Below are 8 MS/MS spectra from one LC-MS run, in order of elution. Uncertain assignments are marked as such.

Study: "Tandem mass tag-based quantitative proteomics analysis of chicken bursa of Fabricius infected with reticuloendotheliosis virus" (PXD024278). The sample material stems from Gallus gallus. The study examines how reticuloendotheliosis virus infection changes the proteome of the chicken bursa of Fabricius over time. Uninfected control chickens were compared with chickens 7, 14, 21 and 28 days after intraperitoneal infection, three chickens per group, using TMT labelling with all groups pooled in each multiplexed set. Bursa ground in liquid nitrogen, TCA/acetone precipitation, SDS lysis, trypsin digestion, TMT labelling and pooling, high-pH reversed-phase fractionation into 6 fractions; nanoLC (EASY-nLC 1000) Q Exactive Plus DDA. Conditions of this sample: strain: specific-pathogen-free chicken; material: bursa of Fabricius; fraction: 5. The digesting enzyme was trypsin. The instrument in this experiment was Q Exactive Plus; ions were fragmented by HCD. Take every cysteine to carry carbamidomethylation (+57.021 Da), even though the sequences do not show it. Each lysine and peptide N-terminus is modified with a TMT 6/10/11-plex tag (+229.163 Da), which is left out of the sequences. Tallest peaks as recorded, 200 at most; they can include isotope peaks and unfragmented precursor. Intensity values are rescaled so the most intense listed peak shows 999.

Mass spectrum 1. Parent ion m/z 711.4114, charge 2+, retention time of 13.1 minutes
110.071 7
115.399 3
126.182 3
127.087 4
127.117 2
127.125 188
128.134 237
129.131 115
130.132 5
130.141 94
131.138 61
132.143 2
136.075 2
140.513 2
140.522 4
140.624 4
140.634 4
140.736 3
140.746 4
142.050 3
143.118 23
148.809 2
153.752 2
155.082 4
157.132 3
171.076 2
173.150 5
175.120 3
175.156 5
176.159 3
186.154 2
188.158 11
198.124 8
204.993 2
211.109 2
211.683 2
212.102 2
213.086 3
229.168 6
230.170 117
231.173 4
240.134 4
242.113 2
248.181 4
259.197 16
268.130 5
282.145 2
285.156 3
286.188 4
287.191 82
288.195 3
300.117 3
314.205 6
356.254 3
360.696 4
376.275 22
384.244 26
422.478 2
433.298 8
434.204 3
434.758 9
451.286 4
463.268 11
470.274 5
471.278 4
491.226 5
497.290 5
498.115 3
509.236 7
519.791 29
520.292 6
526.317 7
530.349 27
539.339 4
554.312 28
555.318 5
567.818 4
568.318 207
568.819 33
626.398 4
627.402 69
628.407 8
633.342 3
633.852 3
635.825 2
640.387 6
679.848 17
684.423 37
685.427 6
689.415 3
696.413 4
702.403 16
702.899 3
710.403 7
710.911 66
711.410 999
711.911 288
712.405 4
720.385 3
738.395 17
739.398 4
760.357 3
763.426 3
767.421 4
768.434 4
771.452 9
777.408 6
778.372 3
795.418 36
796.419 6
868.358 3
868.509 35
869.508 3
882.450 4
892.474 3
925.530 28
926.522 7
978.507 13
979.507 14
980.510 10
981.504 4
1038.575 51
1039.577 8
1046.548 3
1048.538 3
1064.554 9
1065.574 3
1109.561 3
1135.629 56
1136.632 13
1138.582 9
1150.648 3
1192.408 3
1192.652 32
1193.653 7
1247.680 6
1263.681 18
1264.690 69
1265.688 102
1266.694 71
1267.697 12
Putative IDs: not identified

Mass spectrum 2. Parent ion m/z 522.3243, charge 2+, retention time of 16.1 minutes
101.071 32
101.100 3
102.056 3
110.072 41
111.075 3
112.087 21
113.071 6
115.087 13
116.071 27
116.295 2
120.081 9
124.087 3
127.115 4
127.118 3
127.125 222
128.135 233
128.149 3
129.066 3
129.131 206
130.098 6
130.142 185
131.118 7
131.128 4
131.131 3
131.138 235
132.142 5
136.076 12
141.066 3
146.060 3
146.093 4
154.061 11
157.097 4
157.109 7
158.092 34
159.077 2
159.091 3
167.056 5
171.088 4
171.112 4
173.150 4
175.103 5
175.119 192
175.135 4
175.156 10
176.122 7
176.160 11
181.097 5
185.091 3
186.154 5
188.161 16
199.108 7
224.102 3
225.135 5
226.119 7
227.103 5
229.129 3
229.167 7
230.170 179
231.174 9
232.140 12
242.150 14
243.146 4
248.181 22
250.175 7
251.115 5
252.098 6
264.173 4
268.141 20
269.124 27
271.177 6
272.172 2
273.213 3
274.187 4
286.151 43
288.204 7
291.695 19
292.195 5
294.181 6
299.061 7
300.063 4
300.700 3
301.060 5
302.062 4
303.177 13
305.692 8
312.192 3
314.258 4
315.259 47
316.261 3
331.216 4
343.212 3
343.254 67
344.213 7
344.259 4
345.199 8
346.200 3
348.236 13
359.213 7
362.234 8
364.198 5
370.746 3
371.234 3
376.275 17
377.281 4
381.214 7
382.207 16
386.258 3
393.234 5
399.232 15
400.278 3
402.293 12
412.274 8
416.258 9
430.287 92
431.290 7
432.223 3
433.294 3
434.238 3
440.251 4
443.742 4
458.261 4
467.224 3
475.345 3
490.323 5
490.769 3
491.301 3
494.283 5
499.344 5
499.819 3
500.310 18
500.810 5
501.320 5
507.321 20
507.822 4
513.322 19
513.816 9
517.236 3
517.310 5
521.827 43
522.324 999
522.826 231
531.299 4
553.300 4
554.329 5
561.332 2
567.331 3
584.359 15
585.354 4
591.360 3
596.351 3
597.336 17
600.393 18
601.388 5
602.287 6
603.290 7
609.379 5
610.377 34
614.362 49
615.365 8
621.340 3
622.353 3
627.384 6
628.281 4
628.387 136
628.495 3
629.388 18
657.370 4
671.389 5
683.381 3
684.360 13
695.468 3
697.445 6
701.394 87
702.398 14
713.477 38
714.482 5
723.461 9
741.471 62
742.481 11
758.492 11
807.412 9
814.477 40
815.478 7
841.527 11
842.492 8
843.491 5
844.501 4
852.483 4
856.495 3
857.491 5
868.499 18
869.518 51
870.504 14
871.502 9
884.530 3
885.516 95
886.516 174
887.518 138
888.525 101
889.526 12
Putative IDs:
#1 LSPTLQR (95%)
Explained intensity: 71%; Cleavages seen: 6 of 6
Fragment annotation: prec++ = 522.324; tag reporter = 131.138; tag reporter = 128.135; prec++ isotope = 522.826; tag reporter = 127.125; tag reporter = 129.131; y1 = 175.119; tag reporter = 130.142; cleaved tag = 230.170; b4 = 628.387; b2 = 430.287; y6 = 701.394; b1 = 343.254; b5 = 741.471; y5 = 614.362; a1 = 315.259; y2-NH3 = 286.151; a5 = 713.477; b4-H2O = 610.377; y1-NH3 = 158.092; Imm-Q = 101.071; Imm-R-NH3 = 112.087; prec-H2O++ = 513.322; a4 = 600.393; b4 isotope = 629.388; y5-NH3 = 597.336; y3-NH3 = 399.232; int. LQ = 242.150; y6 isotope = 702.398; y2 = 303.177; a2 = 402.293; b5 isotope = 742.481; prec-NH3++ = 513.816; cleaved tag isotope = 231.174; y3 = 416.258; b5-H2O = 723.461; y5 isotope = 615.365; b2-H2O = 412.274; b2 isotope = 431.290; int. PT = 199.108; y1 isotope = 176.122; y1-H2O = 157.109; int. PTL-H2O = 294.181; tag reporter isotope = 132.142; a5 isotope = 714.482; int. PT-H2O = 181.097; y4 = 517.310; a3 = 499.344; int. PT-CO = 171.112; int. SP-CO = 157.097; int. PTLQ = 440.251; b1 isotope = 344.259; int. PTL = 312.192; a1 isotope = 316.261; y6-H2O = 683.381; tag reporter = 131.131; int. SP = 185.091; y5-H2O = 596.351

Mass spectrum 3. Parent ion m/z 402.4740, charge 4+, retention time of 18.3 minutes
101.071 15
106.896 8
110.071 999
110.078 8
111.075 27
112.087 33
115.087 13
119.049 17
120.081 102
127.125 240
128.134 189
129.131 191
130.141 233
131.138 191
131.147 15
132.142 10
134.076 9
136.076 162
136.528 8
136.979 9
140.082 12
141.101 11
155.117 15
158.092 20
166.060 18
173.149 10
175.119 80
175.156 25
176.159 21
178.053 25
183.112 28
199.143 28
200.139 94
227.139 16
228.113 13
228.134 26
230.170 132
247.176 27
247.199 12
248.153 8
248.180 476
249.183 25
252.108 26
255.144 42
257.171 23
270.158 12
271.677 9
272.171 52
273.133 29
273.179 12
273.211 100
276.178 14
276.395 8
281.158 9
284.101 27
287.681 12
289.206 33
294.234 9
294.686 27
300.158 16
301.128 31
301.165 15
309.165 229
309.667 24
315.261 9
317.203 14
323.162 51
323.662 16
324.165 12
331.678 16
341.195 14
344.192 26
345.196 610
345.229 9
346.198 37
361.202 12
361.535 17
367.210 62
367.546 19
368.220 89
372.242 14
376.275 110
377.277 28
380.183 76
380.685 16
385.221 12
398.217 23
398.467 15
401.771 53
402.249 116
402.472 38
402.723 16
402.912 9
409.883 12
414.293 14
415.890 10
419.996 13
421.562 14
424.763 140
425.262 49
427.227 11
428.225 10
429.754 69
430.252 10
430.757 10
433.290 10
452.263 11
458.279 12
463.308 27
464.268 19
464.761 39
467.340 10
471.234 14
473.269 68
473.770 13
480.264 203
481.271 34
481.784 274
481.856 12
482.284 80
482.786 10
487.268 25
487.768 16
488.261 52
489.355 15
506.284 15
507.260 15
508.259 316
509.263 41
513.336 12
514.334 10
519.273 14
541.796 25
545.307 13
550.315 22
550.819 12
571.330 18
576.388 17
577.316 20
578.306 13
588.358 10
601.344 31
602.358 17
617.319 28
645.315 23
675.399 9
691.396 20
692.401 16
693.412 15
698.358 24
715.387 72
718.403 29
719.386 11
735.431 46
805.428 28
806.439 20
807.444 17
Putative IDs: unidentified

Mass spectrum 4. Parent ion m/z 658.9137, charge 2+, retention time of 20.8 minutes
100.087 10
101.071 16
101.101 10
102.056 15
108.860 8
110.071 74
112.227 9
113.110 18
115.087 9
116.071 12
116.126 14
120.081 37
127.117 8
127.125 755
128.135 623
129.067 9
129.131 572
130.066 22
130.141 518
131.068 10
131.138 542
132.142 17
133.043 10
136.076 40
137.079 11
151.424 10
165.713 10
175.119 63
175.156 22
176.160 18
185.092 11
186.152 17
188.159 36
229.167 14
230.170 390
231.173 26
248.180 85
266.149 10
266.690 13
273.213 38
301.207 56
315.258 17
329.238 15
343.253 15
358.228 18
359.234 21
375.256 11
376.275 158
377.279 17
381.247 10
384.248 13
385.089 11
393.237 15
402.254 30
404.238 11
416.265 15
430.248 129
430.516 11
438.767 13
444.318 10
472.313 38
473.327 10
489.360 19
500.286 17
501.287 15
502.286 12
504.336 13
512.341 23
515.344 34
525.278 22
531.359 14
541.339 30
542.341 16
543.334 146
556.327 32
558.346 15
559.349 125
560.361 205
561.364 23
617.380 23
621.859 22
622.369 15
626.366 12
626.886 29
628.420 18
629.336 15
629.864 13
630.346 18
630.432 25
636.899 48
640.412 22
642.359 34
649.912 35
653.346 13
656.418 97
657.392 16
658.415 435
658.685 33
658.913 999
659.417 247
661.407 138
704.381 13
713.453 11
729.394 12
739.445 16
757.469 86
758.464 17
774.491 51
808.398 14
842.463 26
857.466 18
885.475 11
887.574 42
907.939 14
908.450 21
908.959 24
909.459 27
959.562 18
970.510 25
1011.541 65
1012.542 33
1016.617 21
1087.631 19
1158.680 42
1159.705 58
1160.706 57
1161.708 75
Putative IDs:
#1 AELITPSK (90%)
Explained intensity: 69%; Cleavages seen: 6 of 7
Fragment annotation: prec++ = 658.913; tag reporter = 127.125; tag reporter = 128.135; tag reporter = 129.131; tag reporter = 131.138; tag reporter = 130.141; cleaved tag = 230.170; prec++ isotope = 659.417; y3 = 560.361; y1 = 376.275; b3 = 543.334; y4 = 661.407; b2 = 430.248; b4 = 656.418; b5 = 757.469; b1 = 301.207; y5 = 774.491; y6 = 887.574; a1 = 273.213; prec-H2O++ = 649.912; a2 = 402.254; cleaved tag isotope = 231.173; y3 isotope = 561.364; y7 = 1016.617; a4 = 628.420; tag reporter isotope = 132.142; y1 isotope = 377.279; Imm-E = 102.056

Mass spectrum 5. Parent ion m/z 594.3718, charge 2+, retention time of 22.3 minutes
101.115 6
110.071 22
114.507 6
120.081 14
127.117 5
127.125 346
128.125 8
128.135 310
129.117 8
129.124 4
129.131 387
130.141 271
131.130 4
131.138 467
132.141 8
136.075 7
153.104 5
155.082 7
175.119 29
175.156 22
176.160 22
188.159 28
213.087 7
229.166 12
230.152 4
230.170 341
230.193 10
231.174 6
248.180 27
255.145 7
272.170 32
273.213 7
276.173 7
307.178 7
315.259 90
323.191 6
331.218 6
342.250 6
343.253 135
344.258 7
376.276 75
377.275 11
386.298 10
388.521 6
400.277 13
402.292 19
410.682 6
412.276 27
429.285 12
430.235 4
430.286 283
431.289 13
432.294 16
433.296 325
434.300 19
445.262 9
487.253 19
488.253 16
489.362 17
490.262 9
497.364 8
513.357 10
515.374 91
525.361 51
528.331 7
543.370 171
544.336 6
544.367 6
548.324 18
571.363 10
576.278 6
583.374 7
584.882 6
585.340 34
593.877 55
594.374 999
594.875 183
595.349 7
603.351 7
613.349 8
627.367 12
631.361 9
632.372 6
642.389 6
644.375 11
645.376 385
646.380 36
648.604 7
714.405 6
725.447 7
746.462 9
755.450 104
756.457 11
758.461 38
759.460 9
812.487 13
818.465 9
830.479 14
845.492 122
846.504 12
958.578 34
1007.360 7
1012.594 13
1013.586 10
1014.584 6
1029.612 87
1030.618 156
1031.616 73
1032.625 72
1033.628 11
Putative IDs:
#1 LSIPDGK (90%)
Explained intensity: 82%; Cleavages seen: 6 of 6
Fragment annotation: prec++ = 594.374; tag reporter = 131.138; tag reporter = 129.131; y4 = 645.376; tag reporter = 127.125; cleaved tag = 230.170; y2 = 433.296; tag reporter = 128.135; b2 = 430.286; tag reporter = 130.141; prec++ isotope = 594.875; b3 = 543.370; b1 = 343.253; y6 = 845.492; b5 = 755.450; a3 = 515.374; a1 = 315.259; y1 = 376.276; b3-H2O = 525.361; y5 = 758.461; y4 isotope = 646.380; b2-H2O = 412.276; y2 isotope = 434.300; a2 = 402.292; y3 = 548.324; b2 isotope = 431.289; y4-H2O = 627.367; b5 isotope = 756.457; y5 isotope = 759.460; tag reporter = 128.125; tag reporter isotope = 132.141; b1 isotope = 344.258; int. PD = 213.087; y4++ = 323.191; cleaved tag isotope = 231.174; tag reporter = 131.130

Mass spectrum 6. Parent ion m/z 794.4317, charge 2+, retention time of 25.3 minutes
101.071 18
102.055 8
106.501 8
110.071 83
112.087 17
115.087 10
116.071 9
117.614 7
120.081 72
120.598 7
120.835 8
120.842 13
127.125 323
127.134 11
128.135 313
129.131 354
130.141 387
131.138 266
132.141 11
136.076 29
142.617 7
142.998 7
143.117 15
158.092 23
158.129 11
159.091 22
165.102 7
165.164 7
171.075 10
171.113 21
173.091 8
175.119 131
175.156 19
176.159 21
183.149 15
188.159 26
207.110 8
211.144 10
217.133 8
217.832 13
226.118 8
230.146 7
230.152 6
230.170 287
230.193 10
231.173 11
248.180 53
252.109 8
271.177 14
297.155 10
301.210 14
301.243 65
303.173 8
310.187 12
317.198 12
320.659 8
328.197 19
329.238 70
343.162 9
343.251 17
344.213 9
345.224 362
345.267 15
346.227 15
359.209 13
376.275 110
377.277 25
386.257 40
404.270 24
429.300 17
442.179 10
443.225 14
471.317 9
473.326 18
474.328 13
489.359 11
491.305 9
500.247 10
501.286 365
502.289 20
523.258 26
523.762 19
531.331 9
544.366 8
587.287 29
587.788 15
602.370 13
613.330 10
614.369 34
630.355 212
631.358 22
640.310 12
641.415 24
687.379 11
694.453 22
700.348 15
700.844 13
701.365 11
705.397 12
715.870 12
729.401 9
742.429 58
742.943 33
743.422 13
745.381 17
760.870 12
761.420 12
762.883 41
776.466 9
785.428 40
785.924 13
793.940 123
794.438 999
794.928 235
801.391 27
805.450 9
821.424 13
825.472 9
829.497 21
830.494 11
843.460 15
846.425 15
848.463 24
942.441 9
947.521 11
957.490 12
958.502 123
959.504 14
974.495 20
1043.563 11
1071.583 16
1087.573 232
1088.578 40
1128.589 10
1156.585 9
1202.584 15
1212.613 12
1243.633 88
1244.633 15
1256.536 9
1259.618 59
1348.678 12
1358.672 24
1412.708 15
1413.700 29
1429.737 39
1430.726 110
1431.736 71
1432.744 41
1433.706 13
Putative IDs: no peptide assigned

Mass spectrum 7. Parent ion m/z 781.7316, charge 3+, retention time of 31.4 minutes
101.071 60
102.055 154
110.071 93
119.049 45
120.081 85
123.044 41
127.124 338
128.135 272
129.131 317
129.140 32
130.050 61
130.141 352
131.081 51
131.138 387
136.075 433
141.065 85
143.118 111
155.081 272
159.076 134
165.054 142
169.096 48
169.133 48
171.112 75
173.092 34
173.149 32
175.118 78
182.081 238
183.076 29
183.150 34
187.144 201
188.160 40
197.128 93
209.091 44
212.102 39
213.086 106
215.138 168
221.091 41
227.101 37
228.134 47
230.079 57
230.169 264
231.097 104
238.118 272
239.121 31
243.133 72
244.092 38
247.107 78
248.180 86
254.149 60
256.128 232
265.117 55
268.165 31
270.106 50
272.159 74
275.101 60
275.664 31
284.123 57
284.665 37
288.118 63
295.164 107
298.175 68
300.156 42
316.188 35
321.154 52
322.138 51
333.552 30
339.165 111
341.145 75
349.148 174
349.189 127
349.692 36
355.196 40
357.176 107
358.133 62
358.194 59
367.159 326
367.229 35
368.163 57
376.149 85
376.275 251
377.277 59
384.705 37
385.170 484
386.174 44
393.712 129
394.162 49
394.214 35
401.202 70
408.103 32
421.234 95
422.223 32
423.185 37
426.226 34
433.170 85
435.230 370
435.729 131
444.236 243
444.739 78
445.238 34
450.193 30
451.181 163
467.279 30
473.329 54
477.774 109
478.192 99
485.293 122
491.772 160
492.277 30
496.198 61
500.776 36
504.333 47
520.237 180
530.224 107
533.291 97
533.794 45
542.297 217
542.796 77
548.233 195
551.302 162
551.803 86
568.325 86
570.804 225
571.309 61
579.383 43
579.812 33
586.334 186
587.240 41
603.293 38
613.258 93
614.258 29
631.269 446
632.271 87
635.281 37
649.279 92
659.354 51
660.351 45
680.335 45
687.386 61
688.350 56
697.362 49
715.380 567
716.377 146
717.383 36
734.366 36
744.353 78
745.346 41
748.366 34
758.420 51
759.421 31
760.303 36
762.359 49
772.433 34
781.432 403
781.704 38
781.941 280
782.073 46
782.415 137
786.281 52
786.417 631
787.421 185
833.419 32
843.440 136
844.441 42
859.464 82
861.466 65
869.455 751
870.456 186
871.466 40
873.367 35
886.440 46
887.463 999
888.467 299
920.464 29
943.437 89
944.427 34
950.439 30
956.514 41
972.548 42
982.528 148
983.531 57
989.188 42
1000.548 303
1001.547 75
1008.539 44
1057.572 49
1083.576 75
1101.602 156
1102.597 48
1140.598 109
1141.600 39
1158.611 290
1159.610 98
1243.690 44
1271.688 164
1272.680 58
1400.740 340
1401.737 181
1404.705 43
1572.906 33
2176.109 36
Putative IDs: no confident match

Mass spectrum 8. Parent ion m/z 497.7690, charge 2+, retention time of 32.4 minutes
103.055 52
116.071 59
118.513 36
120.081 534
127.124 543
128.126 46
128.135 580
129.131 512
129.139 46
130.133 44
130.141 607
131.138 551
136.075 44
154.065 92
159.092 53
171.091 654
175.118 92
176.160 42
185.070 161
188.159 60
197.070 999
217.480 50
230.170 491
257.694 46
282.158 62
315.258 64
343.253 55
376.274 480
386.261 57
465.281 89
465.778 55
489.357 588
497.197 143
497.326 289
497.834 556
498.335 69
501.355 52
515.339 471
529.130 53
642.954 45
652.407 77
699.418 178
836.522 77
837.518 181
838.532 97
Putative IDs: unidentified